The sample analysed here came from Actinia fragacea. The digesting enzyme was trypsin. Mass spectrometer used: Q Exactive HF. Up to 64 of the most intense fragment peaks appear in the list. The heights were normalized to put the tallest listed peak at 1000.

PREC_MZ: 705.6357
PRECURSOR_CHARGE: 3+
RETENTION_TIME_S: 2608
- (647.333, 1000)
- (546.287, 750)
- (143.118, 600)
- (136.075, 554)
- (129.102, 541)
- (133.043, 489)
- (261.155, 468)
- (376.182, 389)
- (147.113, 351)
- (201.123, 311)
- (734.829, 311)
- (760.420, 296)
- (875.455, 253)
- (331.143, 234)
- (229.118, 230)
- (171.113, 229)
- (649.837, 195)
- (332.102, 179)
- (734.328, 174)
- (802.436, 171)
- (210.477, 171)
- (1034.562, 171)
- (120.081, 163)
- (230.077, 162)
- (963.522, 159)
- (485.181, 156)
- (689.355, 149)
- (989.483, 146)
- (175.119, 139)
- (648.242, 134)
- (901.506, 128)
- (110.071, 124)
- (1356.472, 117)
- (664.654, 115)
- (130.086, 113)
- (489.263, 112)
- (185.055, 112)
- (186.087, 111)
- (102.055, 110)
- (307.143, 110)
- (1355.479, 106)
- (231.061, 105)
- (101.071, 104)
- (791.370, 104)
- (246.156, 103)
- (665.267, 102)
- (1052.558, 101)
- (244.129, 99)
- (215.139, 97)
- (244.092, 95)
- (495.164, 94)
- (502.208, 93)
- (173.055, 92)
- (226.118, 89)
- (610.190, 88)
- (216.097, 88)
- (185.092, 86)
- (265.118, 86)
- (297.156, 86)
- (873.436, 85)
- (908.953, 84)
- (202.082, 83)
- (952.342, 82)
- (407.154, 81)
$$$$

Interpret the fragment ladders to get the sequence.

Neutral precursor mass: 2113.885 Da, from m/z 705.6357 at charge 3+.

For the y series, read from the C-terminus and start from water plus a proton (19.018):
y1 147.113: +128.095 = K
y2 261.155: +114.042 = N
y3 376.182: +115.027 = D
y4 489.263: +113.081 = L/I
y5 546.287: +57.024 = G
y6 647.333: +101.046 = T
y7 760.420: +113.087 = L/I
y8 875.455: +115.035 = D
y9 989.483: +114.028 = N
Step from the last y ion to MH+: 1125.41 = a stretch that the mass alone does not identify

b series, N-terminal end first, starting from the mass of a proton (1.007):
b2 171.113: +170.106 = perhaps A + V, or G + L/I (order unknown)
b3 331.143: +160.030 = C(+57.02)
b5 502.208: +171.065 = perhaps G + N (order unknown)
b6 665.267: +163.059 = Y
b? 952.342: +287.075 = a stretch that the mass alone does not identify
b? 1355.479: +403.137 = a stretch that the mass alone does not identify

b 952.342 plus y 989.483 differs from the neutral mass plus two protons by 174.07 = maybe S + S

Sequence with mass gaps: <gap 170.106>C[Carbamidomethyl]<gap 171.065>Y<gap 287.075><gap 174.07>NDLTGLDNK. Any L could be I.

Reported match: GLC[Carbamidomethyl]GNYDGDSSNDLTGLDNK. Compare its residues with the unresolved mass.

GL weighs 170.106, for the gap of 170.106.
GN weighs 171.064, for the gap of 171.065.
DGD weighs 287.075, for the gap of 287.075.
SS weighs 174.064, for the gap of 174.07.
Its calculated mass is 2113.886 Da, and the precursor gives 2113.885.

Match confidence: 99%
Explained peaks:
147.113	y1
261.155	y2
376.182	y3
489.263	y4
546.287	y5
647.333	y6
760.420	y7
875.455	y8
989.483	y9
171.113	b2
331.143	b3
502.208	b5
665.267	b6
952.342	b9
1355.479	b13
129.102	y1-H2O
130.086	y1-NH3
244.129	y2-NH3
485.181	b5-NH3
648.242	b6-NH3
143.118	a2
173.055	int(DG)
201.123	int(DL-CO)
202.082	int(SN)
215.139	int(LT)
229.118	int(DL)
230.077	int(ND)
332.102	int(C[Carbamidomethyl]GN)
495.164	int(C[Carbamidomethyl]GNY)
133.043	imm(C(cam))
136.075	imm(Y)
1356.472	b13 iso1